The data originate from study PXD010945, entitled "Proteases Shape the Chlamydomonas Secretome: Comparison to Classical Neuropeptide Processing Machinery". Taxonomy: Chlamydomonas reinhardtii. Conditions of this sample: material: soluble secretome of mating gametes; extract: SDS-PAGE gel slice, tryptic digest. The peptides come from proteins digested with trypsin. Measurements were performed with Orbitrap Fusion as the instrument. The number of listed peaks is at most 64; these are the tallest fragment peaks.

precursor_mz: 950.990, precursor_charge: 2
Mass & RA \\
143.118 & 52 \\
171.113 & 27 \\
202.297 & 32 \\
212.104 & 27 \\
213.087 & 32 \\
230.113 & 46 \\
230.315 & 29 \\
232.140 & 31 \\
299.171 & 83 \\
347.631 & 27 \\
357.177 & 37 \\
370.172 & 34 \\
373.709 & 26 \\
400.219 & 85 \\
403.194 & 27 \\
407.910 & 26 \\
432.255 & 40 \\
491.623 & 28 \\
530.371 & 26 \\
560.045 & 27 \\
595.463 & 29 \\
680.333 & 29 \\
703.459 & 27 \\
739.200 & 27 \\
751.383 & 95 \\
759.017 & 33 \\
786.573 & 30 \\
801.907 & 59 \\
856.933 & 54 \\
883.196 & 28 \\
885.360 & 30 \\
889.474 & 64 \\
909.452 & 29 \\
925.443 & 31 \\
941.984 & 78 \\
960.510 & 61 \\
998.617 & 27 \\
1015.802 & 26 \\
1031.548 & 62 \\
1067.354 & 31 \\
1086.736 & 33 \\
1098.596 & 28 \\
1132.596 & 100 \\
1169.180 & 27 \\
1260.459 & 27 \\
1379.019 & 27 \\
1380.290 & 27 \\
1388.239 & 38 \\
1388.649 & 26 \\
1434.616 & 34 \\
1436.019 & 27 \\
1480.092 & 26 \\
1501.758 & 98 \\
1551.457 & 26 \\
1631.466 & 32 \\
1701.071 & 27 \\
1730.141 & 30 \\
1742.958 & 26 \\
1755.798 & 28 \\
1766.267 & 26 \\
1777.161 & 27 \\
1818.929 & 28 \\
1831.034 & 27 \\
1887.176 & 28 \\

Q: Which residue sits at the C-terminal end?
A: Arginine, symbol R.

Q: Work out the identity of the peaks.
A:
  232.140 y2+ +GR
  432.255 y4+ +SL
  889.474 y8+
  960.510 y9+ +A
  1031.548 y10+ +A
  1132.596 y11+ +T
  1501.758 y15+
  751.383 y15++
  801.907 y16++ +T
  171.113 b2+ +AV
  299.171 b3+ +Q
  400.219 b4+ +T
  856.933 y17-H2O++
  680.333 b7-H2O+
  143.118 a2+
  941.984 prec-H2O++
  212.104 int. QT-H2O
  230.113 int. QT
  370.172 int. PSNA

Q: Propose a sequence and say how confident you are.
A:
  AVQTPSNATAASELQSLGR, very strong

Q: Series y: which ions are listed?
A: y2, y4, y8, y9, y10, y11, y15 and y16.

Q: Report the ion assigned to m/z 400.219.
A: You are looking at b4+ at m/z 400.219, which corresponds to the first 4 residues (AVQT), charge 1+.